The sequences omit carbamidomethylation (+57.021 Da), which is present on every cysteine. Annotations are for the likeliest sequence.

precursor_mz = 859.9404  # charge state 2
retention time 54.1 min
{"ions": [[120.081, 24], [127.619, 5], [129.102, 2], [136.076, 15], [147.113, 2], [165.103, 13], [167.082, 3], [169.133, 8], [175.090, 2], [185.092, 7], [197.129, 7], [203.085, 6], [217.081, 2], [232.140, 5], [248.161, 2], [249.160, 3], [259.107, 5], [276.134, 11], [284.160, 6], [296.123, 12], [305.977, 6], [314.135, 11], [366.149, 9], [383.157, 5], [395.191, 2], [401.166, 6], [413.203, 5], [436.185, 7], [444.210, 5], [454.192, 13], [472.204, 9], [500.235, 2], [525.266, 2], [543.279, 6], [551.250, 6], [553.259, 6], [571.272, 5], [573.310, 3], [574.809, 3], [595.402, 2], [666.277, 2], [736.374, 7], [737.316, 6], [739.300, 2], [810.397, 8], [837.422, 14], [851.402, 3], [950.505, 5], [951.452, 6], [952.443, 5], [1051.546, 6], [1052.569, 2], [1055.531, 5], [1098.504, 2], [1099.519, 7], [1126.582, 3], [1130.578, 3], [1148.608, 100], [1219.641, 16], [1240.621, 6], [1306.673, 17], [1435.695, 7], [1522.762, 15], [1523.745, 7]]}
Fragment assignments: y2 +GR at 232.140 | y5 +NNI at 573.310 | y6 +Y at 736.374 | y7 +T at 837.422 | y8 +L at 950.505 | y9 +T at 1051.546 | y10 +P at 1148.608 | y10²⁺ at 574.809 | y11 +A at 1219.641 | y12 +S at 1306.673 | y14 +SE at 1522.762 | y15²⁺ +P at 810.397 | b2 +VP at 197.129 | b3 +S at 284.160 | b4 +E at 413.203 | b5 +S at 500.235 | b6 +A at 571.272 | b4-H2O at 395.191 | b6-H2O at 553.259 | a2 at 169.133 | a6 at 543.279 | internal-PS-H2O at 167.082 | internal-PS at 185.092 | internal-SE at 217.081 | internal-PSE-H2O at 296.123 | internal-PSE at 314.135 | internal-PSES at 401.166 | internal-PSESA at 472.204 | immonium Y at 136.076
Top hit: VPSESAPTLTYNNIGR
Estimated probability: 0.99
Chemical formula: C74H119N21O26
Precursor error: +1.6 ppm
Matched intensity: 61%
Bond coverage: 12 of 15
Protein: Phosphoribosylformylglycinamidine synthase (purL, Q18CW3)
Residues: 1128-1143
Protein's organism: Clostridioides difficile
Precursor neutral mass: 1717.866 Da
Stretches of unproven order: N12-I14, G15-R16

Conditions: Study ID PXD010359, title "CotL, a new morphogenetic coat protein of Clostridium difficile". The specimen is from Clostridioides difficile 630. Experimental condition: strain: 630; material: spores; extract: total spore proteins, urea 8 M. Digestion was done with trypsin. Fragmentation was carried out by HCD, with Q Exactive HF as the instrument.